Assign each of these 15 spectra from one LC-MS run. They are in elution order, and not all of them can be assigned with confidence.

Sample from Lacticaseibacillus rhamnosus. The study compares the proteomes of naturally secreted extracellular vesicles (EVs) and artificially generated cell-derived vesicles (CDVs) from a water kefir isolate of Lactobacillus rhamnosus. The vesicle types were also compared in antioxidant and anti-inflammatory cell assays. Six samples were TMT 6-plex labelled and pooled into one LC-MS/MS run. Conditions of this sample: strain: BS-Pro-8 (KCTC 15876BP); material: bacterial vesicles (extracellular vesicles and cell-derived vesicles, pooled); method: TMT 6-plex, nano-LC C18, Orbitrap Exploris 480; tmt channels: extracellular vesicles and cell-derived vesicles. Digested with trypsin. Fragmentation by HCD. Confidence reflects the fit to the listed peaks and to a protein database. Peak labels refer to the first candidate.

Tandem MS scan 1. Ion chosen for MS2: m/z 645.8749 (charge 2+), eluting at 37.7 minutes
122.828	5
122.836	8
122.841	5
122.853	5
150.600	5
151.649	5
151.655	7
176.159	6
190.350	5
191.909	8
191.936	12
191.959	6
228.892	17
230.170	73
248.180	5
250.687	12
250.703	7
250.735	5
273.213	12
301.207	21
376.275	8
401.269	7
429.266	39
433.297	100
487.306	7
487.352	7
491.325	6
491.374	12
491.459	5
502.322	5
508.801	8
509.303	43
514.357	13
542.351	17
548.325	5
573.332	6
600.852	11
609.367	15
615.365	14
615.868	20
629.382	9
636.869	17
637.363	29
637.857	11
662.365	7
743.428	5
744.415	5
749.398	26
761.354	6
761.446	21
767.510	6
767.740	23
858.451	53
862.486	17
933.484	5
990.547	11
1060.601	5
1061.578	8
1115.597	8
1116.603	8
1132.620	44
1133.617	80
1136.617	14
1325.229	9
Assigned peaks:
230.170,whole tag
273.213,a1
301.207,b1
376.275,y1
401.269,a2
429.266,b2
433.297,y2
514.357,a3
542.351,b3
548.325,y3
629.382,b4
636.869,precursor-H2O++
637.363,precursor-NH3++
662.365,y4
743.428,b5
749.398,y5
858.451,b6
862.486,y6
990.547,y7
Sequence: [+229.1629]-AQISNN[+0.9840]GK[+229.1629]
Conf.: 99%
Not ruled out: -
Modified residues: a TMT 6/10/11-plex tag on the N-terminus, deamidation on N6 and a TMT 6/10/11-plex tag on K8; Chemical formula: C49[13C]8H97N13[15N]2O18; Calculated mass: 1289.7345 Da; Precursor error: +0.6 ppm

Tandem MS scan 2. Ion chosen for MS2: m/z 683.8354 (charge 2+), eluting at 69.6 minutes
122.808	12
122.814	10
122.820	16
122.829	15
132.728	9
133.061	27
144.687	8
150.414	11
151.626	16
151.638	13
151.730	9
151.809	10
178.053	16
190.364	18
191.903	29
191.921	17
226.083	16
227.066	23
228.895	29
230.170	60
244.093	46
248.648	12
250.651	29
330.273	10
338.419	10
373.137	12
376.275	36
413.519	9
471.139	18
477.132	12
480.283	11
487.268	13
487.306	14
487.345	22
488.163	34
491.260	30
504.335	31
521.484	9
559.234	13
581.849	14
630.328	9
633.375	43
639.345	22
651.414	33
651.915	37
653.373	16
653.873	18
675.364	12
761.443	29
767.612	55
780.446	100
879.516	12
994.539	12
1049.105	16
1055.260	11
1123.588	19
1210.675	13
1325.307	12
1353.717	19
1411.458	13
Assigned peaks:
226.083,b2-H2O
227.066,b2-NH3
230.170,whole tag
244.093,b2
373.137,b3
376.275,y1
471.139,b4-NH3
487.306,y2-NH3
488.163,b4
504.335,y2
633.375,y3
780.446,y4
879.516,y5
994.539,y6
1123.588,y7
Sequence: DQEDVFEQK[+229.1629]
Conf.: 99%
Not ruled out: -
Modified residues: a TMT 6/10/11-plex tag on K9; Chemical formula: C56[13C]4H92N13[15N]O22; Calculated mass: 1365.6615 Da; Precursor error: -3.9 ppm

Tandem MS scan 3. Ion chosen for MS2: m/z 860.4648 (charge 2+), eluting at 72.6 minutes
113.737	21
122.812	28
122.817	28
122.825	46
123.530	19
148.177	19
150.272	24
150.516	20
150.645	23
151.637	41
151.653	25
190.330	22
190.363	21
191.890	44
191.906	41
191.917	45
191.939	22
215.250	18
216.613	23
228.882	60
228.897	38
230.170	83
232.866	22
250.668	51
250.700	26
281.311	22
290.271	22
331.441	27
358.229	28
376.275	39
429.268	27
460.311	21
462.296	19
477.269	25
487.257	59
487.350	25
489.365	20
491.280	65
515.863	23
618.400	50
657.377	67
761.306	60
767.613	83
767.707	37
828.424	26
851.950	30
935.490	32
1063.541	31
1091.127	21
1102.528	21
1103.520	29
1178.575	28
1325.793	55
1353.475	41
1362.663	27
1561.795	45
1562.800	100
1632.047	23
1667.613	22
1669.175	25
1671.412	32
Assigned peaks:
230.170,whole tag
358.229,b1
376.275,y1
429.268,b2
489.365,y2
618.400,y3
657.377,b4
851.950,precursor-NH3++
935.490,y6
1063.541,y7
1102.528,b8
1178.575,y8
Sequence: [+229.1629]-QALDQSN[+0.9840]DELK[+229.1629]
Conf.: 80%
Not ruled out: [+229.1629]-QALDQ[+0.9840]SNDELK[+229.1629] (confidence 5%)

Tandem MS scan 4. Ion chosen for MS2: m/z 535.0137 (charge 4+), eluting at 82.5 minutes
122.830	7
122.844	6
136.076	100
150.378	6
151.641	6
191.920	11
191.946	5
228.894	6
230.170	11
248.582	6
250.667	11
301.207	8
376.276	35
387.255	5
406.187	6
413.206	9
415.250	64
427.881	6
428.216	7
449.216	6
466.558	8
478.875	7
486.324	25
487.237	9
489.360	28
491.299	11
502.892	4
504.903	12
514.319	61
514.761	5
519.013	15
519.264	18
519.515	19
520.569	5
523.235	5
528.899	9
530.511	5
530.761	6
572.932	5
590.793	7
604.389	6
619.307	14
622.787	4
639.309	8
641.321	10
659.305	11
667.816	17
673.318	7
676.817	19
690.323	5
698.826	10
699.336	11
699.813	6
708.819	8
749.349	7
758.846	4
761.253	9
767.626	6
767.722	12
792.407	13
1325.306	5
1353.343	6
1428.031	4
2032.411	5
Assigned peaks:
136.076,immonium Y
230.170,whole tag
301.207,b1
376.276,y1
387.255,a2
415.250,b2
486.324,a3
489.360,y2
514.319,b3
519.013,precursor-CH4SO++++
519.264,precursor-CH4SO++++ 13C
519.515,precursor-CH4SO++++ 13C2
530.511,precursor-H2O++++
530.761,precursor-NH3++++
641.321,y10-CH4SO++
673.318,y10++
792.407,b5
Sequence: [+229.1629]-ANVYDTANQM[+15.9949]AADIK[+229.1629] and a calcium ion in place of two protons (+37.947 Da), position not fixed by the fragments
Conf.: 90%
Not ruled out: -

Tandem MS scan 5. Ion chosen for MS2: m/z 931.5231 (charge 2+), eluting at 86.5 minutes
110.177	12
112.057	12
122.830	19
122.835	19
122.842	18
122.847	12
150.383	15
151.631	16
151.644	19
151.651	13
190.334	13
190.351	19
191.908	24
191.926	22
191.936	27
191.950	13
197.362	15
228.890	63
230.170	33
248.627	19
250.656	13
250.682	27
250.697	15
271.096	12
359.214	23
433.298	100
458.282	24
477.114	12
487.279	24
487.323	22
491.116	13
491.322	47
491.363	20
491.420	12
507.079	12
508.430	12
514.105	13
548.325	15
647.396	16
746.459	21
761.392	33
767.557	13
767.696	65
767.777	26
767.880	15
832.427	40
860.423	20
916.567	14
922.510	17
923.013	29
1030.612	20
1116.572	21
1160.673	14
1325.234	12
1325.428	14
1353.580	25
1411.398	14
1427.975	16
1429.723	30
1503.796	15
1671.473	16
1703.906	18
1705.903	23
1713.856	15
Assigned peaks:
230.170,whole tag
359.214,b1
433.298,y2
458.282,b2
548.325,y3
647.396,y4
746.459,y5
832.427,b6
916.567,y7
922.510,precursor-H2O++
923.013,precursor-NH3++
1030.612,y8
1116.572,b9
Sequence: [+229.1629]-EVSATDNGIVVDGK[+229.1629]
Conf.: 99%
Not ruled out: -
Modified residues: a TMT 6/10/11-plex tag on the N-terminus and a TMT 6/10/11-plex tag on K14; Chemical formula: C74[13C]8H138N18[15N]2O28; Calculated mass: 1861.0199 Da; Precursor error: +6.3 ppm; Peptide ends: one end was not made by the enzyme

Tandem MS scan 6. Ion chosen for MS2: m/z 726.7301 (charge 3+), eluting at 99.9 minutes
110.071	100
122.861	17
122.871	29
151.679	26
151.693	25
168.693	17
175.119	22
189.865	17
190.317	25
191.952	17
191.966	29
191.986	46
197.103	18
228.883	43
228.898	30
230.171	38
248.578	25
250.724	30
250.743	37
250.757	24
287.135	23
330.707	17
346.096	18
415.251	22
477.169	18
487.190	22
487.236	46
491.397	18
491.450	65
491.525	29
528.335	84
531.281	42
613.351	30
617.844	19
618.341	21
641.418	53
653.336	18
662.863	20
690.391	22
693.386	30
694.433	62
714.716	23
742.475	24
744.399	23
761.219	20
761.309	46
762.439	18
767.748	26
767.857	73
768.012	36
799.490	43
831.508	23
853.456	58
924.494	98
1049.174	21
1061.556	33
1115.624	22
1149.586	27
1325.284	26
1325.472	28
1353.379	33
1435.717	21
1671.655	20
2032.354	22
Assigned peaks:
110.071,immonium H
175.119,y1
230.171,whole tag
287.135,int TGQ
415.251,b2
528.335,b3
531.281,y9++
617.844,b10-H2O++
618.341,b10-NH3++
641.418,b4
690.391,y6
742.475,b5
799.490,b6
853.456,y7
924.494,y8
1061.556,y9
1115.624,b9
Sequence: [+229.1629]-NALITGQTSHAYLFTGPR with an M+2 precursor
Conf.: 95%
Not ruled out: -
Modified residues: a TMT 6/10/11-plex tag on the N-terminus; Chemical formula: C95[13C]4H155N26[15N]O28; Calculated mass: 2175.1639 Da

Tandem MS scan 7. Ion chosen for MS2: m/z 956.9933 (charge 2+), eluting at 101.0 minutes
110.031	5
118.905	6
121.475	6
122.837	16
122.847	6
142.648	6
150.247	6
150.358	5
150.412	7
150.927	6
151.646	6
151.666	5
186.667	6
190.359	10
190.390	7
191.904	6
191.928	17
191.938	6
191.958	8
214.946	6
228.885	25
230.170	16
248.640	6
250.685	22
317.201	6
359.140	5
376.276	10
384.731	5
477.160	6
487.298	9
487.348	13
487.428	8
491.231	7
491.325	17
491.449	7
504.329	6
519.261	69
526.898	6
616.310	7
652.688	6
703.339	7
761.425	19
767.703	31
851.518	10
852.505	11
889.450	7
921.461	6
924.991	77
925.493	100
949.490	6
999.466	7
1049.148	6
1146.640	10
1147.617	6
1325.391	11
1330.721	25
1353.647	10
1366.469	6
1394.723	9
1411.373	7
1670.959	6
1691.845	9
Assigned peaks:
230.170,whole tag
317.201,b1
376.276,y1
487.298,y2-NH3
504.329,y2
519.261,b3
616.310,b4
703.339,b5
851.518,y5
924.991,precursor-CH4SO++
925.493,precursor-CH4SO++ 13C
1146.640,y8-CH4SO
1330.721,y10-CH4SO
1394.723,y10
Sequence: [+229.1629]-SSDPSPM[+15.9949]DLFSQK[+229.1629]
Conf.: 98%
Not ruled out: -
Modified residues: a TMT 6/10/11-plex tag on the N-terminus, oxidation on M7 and a TMT 6/10/11-plex tag on K13; Chemical formula: C77[13C]8H135N17[15N]2O28S; Calculated mass: 1911.9654 Da; Precursor error: +3.5 ppm; Peptide ends: one end was not made by the enzyme

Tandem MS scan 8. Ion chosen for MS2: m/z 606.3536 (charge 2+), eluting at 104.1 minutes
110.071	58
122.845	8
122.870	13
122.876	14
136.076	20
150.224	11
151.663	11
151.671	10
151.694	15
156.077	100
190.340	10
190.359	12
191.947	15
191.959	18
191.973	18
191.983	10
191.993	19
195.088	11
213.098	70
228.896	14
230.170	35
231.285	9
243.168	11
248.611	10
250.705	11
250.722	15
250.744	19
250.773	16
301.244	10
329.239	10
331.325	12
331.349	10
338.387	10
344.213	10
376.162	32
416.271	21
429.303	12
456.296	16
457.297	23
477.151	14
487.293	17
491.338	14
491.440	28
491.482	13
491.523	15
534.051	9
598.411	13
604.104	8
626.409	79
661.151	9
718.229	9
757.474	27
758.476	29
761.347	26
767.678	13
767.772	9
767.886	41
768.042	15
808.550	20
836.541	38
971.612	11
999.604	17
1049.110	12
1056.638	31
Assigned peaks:
110.071,immonium H
136.076,immonium Y
156.077,y1
195.088,y2-H2O
213.098,y2
230.170,whole tag
301.244,a1
329.239,b1
376.162,y3
416.271,b2
487.293,int LPIY
598.411,a4
626.409,b4
808.550,a6
836.541,b6
971.612,a7
999.604,b7
1056.638,b8
Sequence: [+229.1629]-VSPLPIYGH
Conf.: 99%
Not ruled out: -
Modified residues: a TMT 6/10/11-plex tag on the N-terminus; Chemical formula: C55[13C]4H91N12[15N]O14; Calculated mass: 1210.6913 Da; Precursor error: +1.1 ppm; Peptide ends: one end was not made by the enzyme

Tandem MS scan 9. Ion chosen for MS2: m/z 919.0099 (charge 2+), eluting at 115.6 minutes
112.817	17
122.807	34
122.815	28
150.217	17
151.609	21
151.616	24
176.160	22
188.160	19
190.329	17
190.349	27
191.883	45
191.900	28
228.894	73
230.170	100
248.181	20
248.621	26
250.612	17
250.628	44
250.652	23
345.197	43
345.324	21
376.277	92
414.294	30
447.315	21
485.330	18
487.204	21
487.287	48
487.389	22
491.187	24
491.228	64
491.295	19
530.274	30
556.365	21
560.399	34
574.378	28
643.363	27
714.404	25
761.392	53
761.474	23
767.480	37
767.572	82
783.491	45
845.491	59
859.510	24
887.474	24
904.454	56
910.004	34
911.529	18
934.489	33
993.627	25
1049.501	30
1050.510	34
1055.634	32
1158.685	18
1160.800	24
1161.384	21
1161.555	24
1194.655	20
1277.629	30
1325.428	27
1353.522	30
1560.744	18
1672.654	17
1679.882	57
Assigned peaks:
230.170,whole tag
345.197,b1
376.277,y1
447.315,y2
530.274,b3
560.399,y3
643.363,b4
714.404,b5
910.004,precursor-H2O++
934.489,b7
1049.501,b8
1050.510,b8 13C
1194.655,y9
1277.629,b10
Sequence: [+229.1629]-N[+0.9840]GQLAGYDIDLAK[+229.1629]
Conf.: 99%
Not ruled out: -
Modified residues: a TMT 6/10/11-plex tag on the N-terminus, deamidation on N1 and a TMT 6/10/11-plex tag on K13; Chemical formula: C76[13C]8H135N17[15N]2O26; Calculated mass: 1836.0035 Da; Precursor error: +1.0 ppm

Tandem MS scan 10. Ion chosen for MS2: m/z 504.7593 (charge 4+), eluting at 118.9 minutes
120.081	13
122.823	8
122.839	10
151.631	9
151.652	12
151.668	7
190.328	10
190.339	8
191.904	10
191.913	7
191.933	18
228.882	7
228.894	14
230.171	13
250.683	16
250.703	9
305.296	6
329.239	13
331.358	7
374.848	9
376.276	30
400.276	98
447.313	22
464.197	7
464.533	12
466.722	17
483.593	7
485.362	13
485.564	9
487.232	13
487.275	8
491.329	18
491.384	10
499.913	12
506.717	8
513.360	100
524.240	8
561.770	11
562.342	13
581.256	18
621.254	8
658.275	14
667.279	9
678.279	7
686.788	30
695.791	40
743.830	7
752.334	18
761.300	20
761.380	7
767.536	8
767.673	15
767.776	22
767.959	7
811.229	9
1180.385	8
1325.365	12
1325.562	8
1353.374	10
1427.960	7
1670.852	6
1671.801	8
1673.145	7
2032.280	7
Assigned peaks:
120.081,immonium F
230.171,whole tag
329.239,b1
376.276,y1
400.276,b2
447.313,y2
485.362,a3
513.360,b3
524.240,y7++
562.342,y3
581.256,y9++
658.275,y11-H2O++
667.279,y11++
686.788,y12-H2O++
695.791,y12++
752.334,y13++
Sequence: [+229.1629]-VAILGGDGGDAFNDAK[+229.1629] and a calcium ion in place of two protons (+37.947 Da), position not fixed by the fragments
Conf.: 90%
Not ruled out: -

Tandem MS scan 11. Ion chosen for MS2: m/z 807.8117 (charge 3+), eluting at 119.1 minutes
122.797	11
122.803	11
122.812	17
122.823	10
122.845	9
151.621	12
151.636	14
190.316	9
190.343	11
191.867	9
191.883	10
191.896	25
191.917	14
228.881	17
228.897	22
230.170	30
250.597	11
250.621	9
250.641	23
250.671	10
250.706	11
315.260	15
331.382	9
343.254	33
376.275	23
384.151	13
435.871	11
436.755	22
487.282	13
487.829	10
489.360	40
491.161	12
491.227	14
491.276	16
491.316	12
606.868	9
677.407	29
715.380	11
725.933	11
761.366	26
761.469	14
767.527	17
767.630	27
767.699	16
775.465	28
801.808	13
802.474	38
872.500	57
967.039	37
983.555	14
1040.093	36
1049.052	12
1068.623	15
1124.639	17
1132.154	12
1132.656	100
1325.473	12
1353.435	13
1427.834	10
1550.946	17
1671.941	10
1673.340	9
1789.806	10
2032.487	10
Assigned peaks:
230.170,whole tag
315.260,a1
343.254,b1
376.275,y1
384.151,int PGND
436.755,y6++
489.360,y2
677.407,b11++
725.933,b12++
801.808,precursor-H2O+++
872.500,y6
967.039,b17++
983.555,y17++
1040.093,y18++
1068.623,y8
Sequence: [+229.1629]-ILSSGVRPNSLPVPGNDLK[+229.1629]
Conf.: 90%
Not ruled out: -
Modified residues: a TMT 6/10/11-plex tag on the N-terminus and a TMT 6/10/11-plex tag on K19; Chemical formula: C102[13C]8H187N27[15N]2O31; Calculated mass: 2420.4157 Da; Precursor error: -1.0 ppm; Peptide ends: one end was not made by the enzyme

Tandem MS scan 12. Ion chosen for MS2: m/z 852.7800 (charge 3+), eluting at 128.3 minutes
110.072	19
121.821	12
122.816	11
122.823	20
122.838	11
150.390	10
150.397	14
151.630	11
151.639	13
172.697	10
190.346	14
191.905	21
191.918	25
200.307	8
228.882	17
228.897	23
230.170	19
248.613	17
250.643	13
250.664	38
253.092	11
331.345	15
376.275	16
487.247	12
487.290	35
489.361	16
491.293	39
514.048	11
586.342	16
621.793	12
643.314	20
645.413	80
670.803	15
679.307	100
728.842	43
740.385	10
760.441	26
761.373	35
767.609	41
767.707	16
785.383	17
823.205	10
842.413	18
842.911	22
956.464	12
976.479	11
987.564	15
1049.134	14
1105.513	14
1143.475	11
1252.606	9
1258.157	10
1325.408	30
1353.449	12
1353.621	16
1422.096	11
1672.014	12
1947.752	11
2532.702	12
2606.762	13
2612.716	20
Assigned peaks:
110.072,immonium H
230.170,whole tag
376.275,y1
586.342,b4
621.793,b9++
645.413,y4
679.307,b10++
728.842,b11++
760.441,y5
785.383,b12++
842.413,b13++
842.911,b13++ 13C
956.464,b15++
976.479,b7
987.564,y7
1105.513,b8
Sequence: [+229.1629]-LGAN[+0.9840]MQMEHDVLNIDPATK[+229.1629]
Conf.: 95%
Not ruled out: -
Modified residues: a TMT 6/10/11-plex tag on the N-terminus, deamidation on N4 and a TMT 6/10/11-plex tag on K19; Chemical formula: C104[13C]8H184N26[15N]2O35S2; Calculated mass: 2555.3129 Da; Precursor error: +2.0 ppm

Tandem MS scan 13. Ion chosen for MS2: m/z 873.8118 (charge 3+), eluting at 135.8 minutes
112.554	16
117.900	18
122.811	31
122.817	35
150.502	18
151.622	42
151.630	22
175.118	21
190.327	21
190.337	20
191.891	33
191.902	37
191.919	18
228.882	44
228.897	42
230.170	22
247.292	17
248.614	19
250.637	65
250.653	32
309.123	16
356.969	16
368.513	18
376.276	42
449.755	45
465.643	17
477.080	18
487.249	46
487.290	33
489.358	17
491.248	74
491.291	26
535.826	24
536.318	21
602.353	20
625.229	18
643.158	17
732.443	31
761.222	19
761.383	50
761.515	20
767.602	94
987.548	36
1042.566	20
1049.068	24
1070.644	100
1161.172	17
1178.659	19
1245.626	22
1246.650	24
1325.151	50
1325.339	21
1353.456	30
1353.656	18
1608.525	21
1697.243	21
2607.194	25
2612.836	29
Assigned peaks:
230.170,whole tag
376.276,y1
487.290,y6++
489.358,y2
535.826,y7++
602.353,b4
732.443,y4
987.548,b8
1070.644,y7
1245.626,b10
Sequence: [+229.1629]-IAGMINSAEETTTPLQENLK[+229.1629] with an M+1 precursor
Conf.: 90%
Not ruled out: -
Modified residues: a TMT 6/10/11-plex tag on the N-terminus and a TMT 6/10/11-plex tag on K20; Chemical formula: C107[13C]8H194N26[15N]2O38S; Calculated mass: 2617.4039 Da

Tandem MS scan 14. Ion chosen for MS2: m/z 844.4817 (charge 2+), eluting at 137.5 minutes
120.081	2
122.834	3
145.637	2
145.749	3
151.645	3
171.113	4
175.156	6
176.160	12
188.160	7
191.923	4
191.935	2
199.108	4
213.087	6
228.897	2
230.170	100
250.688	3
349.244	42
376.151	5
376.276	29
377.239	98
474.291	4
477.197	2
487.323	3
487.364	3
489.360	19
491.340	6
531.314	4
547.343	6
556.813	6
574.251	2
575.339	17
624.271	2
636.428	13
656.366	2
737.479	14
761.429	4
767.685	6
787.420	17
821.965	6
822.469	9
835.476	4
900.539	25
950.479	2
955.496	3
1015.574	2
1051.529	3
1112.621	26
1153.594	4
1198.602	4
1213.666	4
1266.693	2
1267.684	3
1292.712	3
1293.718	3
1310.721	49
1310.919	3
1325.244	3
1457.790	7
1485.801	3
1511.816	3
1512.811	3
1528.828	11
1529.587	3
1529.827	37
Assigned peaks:
120.081,immonium F
171.113,int PT-CO
199.108,int PT
213.087,int PD
230.170,whole tag
349.244,a1
376.151,int PDY
376.276,y1
377.239,b1
474.291,b2
477.197,int TPDY
489.360,y2
547.343,a3
556.813,y7++
574.251,int PTPDY
575.339,b3
624.271,int PDYTF
636.428,y3
737.479,y4
787.420,b5
900.539,y5
950.479,b6
1015.574,y6
1051.529,b7
1112.621,y7
1198.602,b8
1213.666,y8
1292.712,y9-H2O
1293.718,y9-H2O 13C
1310.721,y9
Sequence: [+229.1629]-FPTPDYTFLK[+229.1629] with an M+1 precursor
Conf.: 99%
Not ruled out: -
Modified residues: a TMT 6/10/11-plex tag on the N-terminus and a TMT 6/10/11-plex tag on K10; Chemical formula: C77[13C]8H125N13[15N]2O20; Calculated mass: 1685.9434 Da

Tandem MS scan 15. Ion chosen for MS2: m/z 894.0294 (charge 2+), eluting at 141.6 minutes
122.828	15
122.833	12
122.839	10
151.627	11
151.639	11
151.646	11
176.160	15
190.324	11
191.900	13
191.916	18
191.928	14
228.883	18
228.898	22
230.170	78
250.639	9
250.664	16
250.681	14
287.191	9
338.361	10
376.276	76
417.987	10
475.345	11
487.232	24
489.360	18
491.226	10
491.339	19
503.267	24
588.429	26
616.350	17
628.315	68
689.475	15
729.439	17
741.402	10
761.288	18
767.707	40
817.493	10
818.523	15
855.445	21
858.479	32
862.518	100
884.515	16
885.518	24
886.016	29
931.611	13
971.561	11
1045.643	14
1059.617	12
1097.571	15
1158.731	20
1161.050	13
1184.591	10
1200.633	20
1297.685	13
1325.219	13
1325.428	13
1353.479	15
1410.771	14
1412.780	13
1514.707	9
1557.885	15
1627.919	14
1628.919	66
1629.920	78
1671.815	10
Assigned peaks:
230.170,whole tag
287.191,b1
376.276,y1
489.360,y2
628.315,b4
689.475,y4
741.402,b5
818.523,y5
855.445,b6
884.515,precursor-H2O++
931.611,y6
1045.643,y7
1097.571,b8
1158.731,y8
1184.591,b9
1297.685,b10
1410.771,b11
Sequence: [+229.1629]-GPEDLNIESLLK[+229.1629] with an M+1 precursor
Conf.: 99%
Not ruled out: -
Modified residues: a TMT 6/10/11-plex tag on the N-terminus and a TMT 6/10/11-plex tag on K12; Chemical formula: C74[13C]8H138N16[15N]2O25; Calculated mass: 1785.0290 Da